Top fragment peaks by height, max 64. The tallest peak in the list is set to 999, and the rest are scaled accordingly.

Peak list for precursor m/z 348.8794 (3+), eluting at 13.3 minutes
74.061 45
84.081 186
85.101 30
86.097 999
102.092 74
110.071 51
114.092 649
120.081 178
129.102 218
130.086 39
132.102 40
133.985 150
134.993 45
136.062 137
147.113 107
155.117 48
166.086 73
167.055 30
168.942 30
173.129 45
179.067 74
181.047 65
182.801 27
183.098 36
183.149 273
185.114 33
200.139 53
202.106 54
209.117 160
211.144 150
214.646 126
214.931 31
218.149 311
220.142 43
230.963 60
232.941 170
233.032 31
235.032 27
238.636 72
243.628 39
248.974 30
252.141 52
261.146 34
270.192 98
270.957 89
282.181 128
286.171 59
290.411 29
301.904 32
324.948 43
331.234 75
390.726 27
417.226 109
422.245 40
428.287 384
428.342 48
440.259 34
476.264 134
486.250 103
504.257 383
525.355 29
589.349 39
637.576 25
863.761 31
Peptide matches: {"RLM(ox)SLPIAK": "99%"}
PTMs: oxidation on M3
Elemental formula: C46H85N13O12S
Calculated monoisotopic mass: 1043.6161 Da
Precursor error: +0.2 ppm
Share of listed intensity explained: 59%
Bonds covered: 7 of 8
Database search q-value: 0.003
Protein match: Bombesin receptor-activated protein C6orf89 (C6orf89, Q6UWU4)
Measured neutral mass: 1043.616 Da
Order taken from the database: R1-L2
Annotated peaks: {"86.097": "imm. L/I", "428.287": "y4", "504.257": "b4", "218.149": "y2", "183.149": "int LP-CO", "129.102": "y1-H2O", "84.081": "imm. K-NH3", "209.117": "b3++", "211.144": "int LP", "476.264": "a4", "282.181": "int PIA", "214.646": "y4++", "417.226": "b3", "147.113": "y1", "486.250": "b4-H2O", "270.192": "b2", "331.234": "y3", "200.139": "y2-H2O", "74.061": "y1++", "243.628": "b4-H2O++", "130.086": "y1-NH3", "440.259": "b4-CH4SO"}

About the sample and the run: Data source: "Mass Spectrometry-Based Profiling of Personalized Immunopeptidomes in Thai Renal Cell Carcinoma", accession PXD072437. The sample was obtained from Homo sapiens. Sample conditions: material: kidney tumour tissue; clinical group: renal cell carcinoma; extract: HLA class I immunopeptides (W6/32 immunoprecipitation); fraction: 3. No digest: the peptides were measured without adding a protease. What were the spectra measured on? Q Exactive HF.